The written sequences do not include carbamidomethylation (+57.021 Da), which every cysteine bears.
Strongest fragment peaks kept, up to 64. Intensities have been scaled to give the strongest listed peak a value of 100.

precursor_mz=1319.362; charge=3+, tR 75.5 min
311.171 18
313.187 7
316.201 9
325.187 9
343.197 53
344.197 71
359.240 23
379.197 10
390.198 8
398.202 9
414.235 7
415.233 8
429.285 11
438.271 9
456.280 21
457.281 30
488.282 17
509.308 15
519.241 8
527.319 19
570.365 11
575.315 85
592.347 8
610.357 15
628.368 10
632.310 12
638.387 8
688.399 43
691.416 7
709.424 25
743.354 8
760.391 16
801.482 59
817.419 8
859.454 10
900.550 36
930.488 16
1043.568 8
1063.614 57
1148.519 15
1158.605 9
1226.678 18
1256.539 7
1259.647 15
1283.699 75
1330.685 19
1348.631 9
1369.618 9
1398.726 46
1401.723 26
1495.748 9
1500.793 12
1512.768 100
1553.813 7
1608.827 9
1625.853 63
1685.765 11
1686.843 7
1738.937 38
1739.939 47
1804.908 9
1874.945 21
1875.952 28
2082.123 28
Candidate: TLQLATVDSEGKPNVSYAPFVLLNDGYYVLISEIAR 99%
Mods: none; Chemical formula: C181H283N43O56; Share of listed intensity explained: 80%; Cleavages seen: 19 of 35; Residues the ladder does not order: T1-Q3, V7-V15, S16-A18, P19-V21, I34-R36
Peak labels:
internal-PNV: 311.171
internal-QLA: 313.187
b_3-18: 325.187
b_3: 343.197
internal-PFV: 344.197
y_3: 359.240
internal-PNVS: 398.202
internal-QLAT: 414.235
internal-APFV: 415.233
b_4-18: 438.271
b_4: 456.280
internal-PFVL: 457.281
y_4: 488.282
b_5-18: 509.308
b_5: 527.319
internal-PFVLL: 570.365
y_5: 575.315
b_6-18: 610.357
b_6: 628.368
y_6: 688.399
b_7-18: 709.424
y_7: 801.482
y_8: 900.550
y_9: 1063.614
y_10: 1226.678
y_11: 1283.699
y_12: 1398.726
y_13-17: 1495.748
y_13: 1512.768
b_15: 1553.813
y_14-17: 1608.827
y_14: 1625.853
y_15: 1738.937
y_15 13C: 1739.939
b_18: 1874.945
b_18 13C: 1875.952
y_18: 2082.123
Another precursor seems to contribute: IGFEAEIDHEDLSSAASSNADIWVAATDIAVQLEDAGK, charge 3, m/z 1320.30; its peaks: y_4 390.198, y_5 519.241, b_7 760.391, y_8 859.454, y_9 930.488, y_10 1043.568, y_11 1158.605, b_11 1256.539, y_12 1259.647, y_13 1330.685, b_12 1369.618, y_14 1401.723, y_15 1500.793, b_16 1685.765

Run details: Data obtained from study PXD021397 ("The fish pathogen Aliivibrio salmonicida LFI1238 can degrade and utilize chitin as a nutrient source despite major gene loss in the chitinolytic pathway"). The sample analysed here came from Aliivibrio salmonicida LFI1238. Sample conditions: strain: LFI1238; medium: minimal medium with 1% beta-chitin as sole carbon source; time: mid-exponential phase. Proteolytic enzyme: trypsin. For these measurements the instrument was Q Exactive and fragmentation was done by HCD.